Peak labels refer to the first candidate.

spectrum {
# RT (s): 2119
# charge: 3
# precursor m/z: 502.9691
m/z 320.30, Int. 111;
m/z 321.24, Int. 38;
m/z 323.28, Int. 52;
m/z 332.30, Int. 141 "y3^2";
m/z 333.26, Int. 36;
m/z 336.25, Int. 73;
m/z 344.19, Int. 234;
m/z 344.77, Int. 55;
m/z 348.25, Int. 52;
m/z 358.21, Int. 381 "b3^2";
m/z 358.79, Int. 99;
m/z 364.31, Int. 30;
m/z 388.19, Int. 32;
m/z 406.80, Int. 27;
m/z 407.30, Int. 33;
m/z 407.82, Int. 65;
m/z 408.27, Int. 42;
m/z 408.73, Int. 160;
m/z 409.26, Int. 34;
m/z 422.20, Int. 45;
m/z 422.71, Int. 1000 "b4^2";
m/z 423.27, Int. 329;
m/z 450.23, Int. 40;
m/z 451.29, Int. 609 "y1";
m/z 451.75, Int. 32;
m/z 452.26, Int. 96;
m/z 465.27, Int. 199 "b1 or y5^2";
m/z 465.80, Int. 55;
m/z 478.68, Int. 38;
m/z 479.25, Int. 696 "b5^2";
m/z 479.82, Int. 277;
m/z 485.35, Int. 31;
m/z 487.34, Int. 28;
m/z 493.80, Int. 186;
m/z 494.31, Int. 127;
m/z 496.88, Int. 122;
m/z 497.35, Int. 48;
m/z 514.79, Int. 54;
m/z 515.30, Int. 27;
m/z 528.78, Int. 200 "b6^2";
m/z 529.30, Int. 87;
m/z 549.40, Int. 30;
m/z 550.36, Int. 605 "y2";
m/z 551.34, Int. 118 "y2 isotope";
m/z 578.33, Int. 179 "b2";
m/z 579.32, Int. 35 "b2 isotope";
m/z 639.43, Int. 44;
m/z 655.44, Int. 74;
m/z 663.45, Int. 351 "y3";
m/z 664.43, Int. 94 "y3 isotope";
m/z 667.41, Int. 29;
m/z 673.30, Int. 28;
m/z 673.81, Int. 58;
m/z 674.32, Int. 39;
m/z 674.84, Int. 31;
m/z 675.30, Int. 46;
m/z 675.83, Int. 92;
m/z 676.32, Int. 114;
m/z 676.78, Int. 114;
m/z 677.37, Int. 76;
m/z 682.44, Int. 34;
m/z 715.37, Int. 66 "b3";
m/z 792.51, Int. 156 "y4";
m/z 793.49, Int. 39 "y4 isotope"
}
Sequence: (+304.21)-C(+57.02)LHELVK(+304.21), very strong
Modifications: a TMTpro tag on the N-terminus, carbamidomethylation on C1 and a TMTpro tag on K7; Formula: C55[13C]14H117N13[15N]4O17S; Precursor error: -2.0 ppm; Matched intensity: 57%; Bond coverage: 5 of 6; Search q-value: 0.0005; Precursor neutral mass: 1505.885 Da; Stretches of unproven order: C1-L2

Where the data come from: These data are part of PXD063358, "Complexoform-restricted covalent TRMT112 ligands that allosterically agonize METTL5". Origin (species): Homo sapiens. Sample details: strain: Ramos; material: cells; extract: streptavidin enrichment of probe-labelled proteins (protein-directed ABPP); method: TMT multiplex, MS3, Orbitrap; multiplexed conditions: DMSO or competitors FWG-1A, FWG-1B, FWG-2A, FWG-2B (50 µM, 3 h) followed by alkyne probes FWG-3A, FWG-3B, FWG-4A, FWG-4B (10 µM, 1 h); fraction: 08. Proteolysis was carried out with trypsin. For these spectra the fragmentation method was CID. Expect fragment mass errors of up to 0.5 m/z.